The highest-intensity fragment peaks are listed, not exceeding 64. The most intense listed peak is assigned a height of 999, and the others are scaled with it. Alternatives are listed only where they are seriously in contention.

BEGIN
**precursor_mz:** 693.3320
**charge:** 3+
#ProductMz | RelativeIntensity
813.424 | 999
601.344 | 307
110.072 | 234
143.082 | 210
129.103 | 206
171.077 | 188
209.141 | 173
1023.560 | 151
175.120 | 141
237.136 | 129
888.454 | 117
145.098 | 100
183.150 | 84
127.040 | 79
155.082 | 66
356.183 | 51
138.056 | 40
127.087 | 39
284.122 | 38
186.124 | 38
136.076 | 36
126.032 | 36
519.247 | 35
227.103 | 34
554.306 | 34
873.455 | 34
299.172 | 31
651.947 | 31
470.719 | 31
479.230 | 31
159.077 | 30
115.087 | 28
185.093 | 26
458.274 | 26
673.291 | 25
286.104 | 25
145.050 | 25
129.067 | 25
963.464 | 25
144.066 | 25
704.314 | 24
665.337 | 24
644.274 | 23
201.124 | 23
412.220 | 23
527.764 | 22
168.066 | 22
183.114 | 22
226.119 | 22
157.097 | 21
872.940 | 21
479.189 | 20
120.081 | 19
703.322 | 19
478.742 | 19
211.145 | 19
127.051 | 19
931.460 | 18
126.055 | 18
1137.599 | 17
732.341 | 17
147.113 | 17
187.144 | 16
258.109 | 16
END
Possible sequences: {"HVHT(ph)EEKNPLPDAQNIR": "high"}
Modifications: phosphorylation on T4 | Calculated mass: 2076.9742 Da | Precursor error: -0.0 ppm | Intensity explained: 53% | Cleavages seen: 6 of 16 | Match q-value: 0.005 | Precursor neutral mass: 2076.974 Da
Annotated peaks:
110.072  imm(H)
175.120  y1
183.150  internal PL-CO
209.141  a2
211.145  internal PL
237.136  b2
356.183  b3-H2O
479.230  b8-H3PO4 2+
527.764  b9-H3PO4 2+
601.344  y5
813.424  y7
1023.560  y9
1137.599  y10

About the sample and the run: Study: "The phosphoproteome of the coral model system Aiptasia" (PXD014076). The sample is from Exaiptasia diaphana. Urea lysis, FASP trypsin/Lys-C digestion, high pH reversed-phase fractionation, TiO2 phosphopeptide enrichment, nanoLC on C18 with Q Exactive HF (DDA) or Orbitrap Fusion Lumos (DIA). Enzyme used for proteolysis: trypsin. These are deconvoluted peaks, so an ion of higher charge, the precursor included, can appear at its 1+ m/z.